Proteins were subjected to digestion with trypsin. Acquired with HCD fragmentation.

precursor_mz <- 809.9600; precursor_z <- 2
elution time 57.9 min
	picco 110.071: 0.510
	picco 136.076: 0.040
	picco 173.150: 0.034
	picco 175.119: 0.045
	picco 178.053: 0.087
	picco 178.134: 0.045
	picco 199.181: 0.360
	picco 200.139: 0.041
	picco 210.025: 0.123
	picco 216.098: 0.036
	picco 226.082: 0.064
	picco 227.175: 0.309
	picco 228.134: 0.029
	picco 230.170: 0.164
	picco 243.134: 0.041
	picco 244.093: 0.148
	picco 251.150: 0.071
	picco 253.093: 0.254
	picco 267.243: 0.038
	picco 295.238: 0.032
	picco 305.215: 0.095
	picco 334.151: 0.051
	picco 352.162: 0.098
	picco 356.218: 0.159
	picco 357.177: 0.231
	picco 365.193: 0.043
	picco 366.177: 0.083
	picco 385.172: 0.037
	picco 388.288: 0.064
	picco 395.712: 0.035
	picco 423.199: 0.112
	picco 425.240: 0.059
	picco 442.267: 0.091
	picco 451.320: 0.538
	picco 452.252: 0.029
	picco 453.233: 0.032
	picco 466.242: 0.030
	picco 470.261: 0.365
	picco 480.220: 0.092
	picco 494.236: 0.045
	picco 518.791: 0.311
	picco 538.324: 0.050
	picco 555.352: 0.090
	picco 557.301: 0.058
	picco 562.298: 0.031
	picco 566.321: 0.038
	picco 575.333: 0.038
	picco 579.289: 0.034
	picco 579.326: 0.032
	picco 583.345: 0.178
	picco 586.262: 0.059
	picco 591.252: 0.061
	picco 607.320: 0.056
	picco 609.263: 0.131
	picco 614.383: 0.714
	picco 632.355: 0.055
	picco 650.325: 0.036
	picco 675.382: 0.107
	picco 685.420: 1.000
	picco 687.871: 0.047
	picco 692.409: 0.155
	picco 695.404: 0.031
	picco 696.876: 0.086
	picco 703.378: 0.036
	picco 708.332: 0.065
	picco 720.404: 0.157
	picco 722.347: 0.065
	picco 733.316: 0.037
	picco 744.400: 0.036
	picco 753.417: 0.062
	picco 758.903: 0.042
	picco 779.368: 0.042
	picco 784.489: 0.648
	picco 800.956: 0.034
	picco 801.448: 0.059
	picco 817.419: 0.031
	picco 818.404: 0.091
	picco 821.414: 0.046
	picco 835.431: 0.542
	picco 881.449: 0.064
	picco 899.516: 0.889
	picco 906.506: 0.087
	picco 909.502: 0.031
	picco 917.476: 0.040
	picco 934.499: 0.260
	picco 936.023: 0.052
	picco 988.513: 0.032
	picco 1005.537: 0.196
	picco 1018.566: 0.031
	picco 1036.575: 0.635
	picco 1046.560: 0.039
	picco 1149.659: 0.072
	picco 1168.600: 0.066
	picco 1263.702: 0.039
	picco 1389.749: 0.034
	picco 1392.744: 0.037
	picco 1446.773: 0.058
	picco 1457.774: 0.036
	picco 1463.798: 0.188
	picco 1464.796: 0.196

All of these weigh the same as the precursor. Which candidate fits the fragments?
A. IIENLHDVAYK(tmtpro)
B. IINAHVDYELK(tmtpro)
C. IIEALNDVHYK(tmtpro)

A: IIENLHDVAYK(tmtpro).

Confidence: firm, 99%
Assignments:
m/z 110.071: imm(H)
m/z 136.076: imm(Y)
m/z 199.181: a2
m/z 200.139: internal NL-CO
m/z 216.098: internal EN-CO
m/z 226.082: internal EN-H2O
m/z 227.175: b2
m/z 228.134: internal NL
m/z 243.134: internal IE
m/z 244.093: internal EN
m/z 251.150: internal LH
m/z 253.093: internal HD
m/z 305.215: intact tag
m/z 352.162: internal HDV
m/z 356.218: b3
m/z 357.177: internal IEN
m/z 365.193: internal NLH
m/z 366.177: internal LHD
m/z 423.199: internal HDVA
m/z 442.267: a4
m/z 451.320: y1
m/z 452.252: b4-H2O
m/z 453.233: b4-NH3
m/z 470.261: b4
m/z 480.220: internal NLHD
m/z 494.236: internal ENLH
m/z 518.791: y6^2
m/z 555.352: a5
m/z 566.321: b5-NH3
m/z 575.333: y7^2
m/z 583.345: b5
m/z 614.383: y2
m/z 632.355: y8^2
m/z 685.420: y3
m/z 687.871: y9-H2O^2
m/z 692.409: a6
m/z 696.876: y9^2
m/z 703.378: b6-NH3
m/z 720.404: b6
m/z 753.417: y10^2
m/z 784.489: y4
m/z 800.956: precursor-H2O^2
m/z 801.448: precursor-NH3^2
m/z 817.419: b7-H2O
m/z 818.404: b7-NH3
m/z 835.431: b7
m/z 899.516: y5
m/z 906.506: a8
m/z 917.476: b8-NH3
m/z 934.499: b8
m/z 988.513: b9-NH3
m/z 1005.537: b9
m/z 1018.566: y6-H2O
m/z 1036.575: y6
m/z 1149.659: y7
m/z 1168.600: b10
m/z 1263.702: y8
m/z 1392.744: y9